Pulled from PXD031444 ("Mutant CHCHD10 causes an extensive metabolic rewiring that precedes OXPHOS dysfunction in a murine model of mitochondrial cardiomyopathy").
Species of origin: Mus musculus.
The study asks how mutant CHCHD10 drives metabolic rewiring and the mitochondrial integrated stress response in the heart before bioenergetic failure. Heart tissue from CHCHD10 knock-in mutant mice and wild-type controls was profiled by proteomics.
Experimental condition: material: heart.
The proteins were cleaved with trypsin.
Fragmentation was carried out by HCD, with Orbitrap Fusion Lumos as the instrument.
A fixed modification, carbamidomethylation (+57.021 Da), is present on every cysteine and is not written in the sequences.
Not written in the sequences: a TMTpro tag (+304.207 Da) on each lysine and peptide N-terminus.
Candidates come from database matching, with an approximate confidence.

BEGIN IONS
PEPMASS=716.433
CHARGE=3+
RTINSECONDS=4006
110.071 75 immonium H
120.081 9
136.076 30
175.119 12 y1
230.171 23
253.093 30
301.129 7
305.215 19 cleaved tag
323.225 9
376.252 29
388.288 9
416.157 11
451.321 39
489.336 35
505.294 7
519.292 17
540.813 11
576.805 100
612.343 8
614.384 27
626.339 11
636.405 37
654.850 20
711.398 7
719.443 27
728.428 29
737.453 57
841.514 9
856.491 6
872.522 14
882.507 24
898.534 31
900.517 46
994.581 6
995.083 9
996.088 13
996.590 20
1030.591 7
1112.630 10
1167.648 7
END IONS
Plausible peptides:
1. KLMHQAALLGGMIR (weak, 60%)